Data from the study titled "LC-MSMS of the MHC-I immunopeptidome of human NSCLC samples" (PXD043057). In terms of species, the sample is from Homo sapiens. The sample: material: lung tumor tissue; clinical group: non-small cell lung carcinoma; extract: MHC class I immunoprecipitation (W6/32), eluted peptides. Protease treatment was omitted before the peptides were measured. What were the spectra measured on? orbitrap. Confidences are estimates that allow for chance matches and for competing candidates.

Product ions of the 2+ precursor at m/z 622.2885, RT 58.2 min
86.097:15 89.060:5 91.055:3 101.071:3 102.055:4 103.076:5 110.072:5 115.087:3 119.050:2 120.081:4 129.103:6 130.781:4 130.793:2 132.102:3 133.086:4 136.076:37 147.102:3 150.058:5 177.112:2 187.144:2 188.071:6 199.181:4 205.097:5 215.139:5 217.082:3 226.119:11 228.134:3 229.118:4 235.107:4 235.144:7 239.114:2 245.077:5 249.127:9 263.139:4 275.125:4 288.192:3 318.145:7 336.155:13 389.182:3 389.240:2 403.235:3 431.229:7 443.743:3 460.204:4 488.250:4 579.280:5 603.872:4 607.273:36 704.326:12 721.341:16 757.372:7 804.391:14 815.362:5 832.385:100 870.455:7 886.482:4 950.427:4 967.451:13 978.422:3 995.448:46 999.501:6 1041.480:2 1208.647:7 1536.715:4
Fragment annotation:
  150.058 y1
  249.127 y2
  275.125 b2
  460.204 b4
  607.273 b5
  704.326 b6
  832.385 b7
  995.448 b8
  815.362 b7-NH3
  978.422 b8-NH3
  579.280 a5
  804.391 a7
  967.451 a8
  226.119 int(PQ)
  235.144 int(YV-CO)
  263.139 int(YV)
  389.182 int(PQY)
  488.250 int(PQYV)
  101.071 imm(Q)
  110.072 imm(H)
  120.081 imm(F)
  136.076 imm(Y)
Hits:
1. HHANFPQYVM (0.99)
Mods: none | Elemental formula: C57H78N16O14S | Error: +1.6 ppm | Intensity explained: 62% | Source protein: Probable ATP-dependent RNA helicase DDX17 (DDX17, Q92841) | Neutral mass: 1242.562 Da